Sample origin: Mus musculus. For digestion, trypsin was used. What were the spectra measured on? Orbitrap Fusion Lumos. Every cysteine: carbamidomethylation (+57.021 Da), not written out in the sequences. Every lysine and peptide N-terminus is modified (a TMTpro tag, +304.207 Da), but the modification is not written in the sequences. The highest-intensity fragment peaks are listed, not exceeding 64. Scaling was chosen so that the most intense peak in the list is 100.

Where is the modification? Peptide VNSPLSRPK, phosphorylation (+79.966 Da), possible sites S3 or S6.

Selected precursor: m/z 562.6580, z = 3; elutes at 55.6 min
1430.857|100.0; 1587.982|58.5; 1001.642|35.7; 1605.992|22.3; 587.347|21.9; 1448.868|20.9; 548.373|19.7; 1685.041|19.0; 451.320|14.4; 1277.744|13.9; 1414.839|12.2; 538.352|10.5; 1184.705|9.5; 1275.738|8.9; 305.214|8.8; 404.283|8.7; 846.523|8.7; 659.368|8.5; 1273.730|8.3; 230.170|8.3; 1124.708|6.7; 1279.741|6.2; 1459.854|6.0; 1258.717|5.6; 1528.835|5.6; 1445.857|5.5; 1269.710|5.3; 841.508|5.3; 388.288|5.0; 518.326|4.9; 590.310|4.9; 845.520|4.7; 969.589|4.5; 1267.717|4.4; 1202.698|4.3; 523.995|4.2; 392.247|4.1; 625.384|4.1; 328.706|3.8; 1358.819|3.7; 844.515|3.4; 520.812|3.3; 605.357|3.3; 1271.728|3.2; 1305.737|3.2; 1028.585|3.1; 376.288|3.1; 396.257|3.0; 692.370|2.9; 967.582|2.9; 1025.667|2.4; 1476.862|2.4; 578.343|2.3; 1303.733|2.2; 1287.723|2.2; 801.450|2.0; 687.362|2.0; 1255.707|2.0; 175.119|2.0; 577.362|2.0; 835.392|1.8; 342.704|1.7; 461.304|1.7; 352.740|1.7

y4++ at 396.257 and y6 at 1001.642 will fit S3 but will not fit S6. The site turns out to be S3: VNS[+79.9663]PLSRPK.

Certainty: near certain, 99%
Fragment annotation: 1001.642 y6, 587.347 b3-H3PO4, 548.373 y2, 451.320 y1, 1184.705 y8-H3PO4, 305.214 whole tag, 404.283 b1, 518.326 b2, 520.812 b7-H3PO4++, 376.288 a1, 396.257 y4++, 352.740 y3++